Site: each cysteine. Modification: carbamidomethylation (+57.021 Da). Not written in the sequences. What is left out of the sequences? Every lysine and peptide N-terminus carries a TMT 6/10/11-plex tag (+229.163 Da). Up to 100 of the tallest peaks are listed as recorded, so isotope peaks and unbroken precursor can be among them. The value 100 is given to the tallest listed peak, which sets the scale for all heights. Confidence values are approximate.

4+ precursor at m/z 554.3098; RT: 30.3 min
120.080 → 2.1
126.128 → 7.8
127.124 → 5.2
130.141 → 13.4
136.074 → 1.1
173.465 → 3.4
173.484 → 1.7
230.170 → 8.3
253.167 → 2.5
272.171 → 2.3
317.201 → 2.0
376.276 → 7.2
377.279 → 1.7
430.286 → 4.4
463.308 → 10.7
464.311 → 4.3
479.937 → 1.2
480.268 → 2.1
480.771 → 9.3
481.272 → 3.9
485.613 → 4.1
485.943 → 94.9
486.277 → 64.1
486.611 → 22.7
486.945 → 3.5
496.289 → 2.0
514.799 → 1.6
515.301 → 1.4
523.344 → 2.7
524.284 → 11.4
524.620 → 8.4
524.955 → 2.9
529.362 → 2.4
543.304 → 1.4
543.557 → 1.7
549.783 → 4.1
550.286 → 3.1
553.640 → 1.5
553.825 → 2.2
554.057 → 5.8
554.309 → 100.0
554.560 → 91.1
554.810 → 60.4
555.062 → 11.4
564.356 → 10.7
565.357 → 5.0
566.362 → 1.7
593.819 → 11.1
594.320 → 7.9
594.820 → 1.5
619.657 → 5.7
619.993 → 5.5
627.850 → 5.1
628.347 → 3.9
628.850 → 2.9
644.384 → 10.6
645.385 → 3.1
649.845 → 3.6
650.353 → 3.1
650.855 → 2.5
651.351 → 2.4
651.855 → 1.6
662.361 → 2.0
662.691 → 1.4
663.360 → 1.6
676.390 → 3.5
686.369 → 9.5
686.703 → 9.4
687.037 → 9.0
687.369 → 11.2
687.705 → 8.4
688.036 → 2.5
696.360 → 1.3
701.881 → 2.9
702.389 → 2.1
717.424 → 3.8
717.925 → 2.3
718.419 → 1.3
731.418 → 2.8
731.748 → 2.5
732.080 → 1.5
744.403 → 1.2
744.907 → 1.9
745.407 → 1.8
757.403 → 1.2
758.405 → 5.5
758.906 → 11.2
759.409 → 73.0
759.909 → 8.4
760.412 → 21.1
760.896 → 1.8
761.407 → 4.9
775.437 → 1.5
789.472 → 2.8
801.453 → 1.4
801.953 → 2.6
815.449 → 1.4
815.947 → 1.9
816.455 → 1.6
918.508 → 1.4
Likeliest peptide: no reliable match
Observed mass: 2213.210 Da

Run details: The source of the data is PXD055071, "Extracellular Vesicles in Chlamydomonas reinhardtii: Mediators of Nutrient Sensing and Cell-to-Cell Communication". Sample organism: Chlamydomonas reinhardtii. Experimental condition: material: extracellular vesicles from culture medium. Protein cleavage by trypsin. Fragmentation: HCD; instrument: Orbitrap Fusion.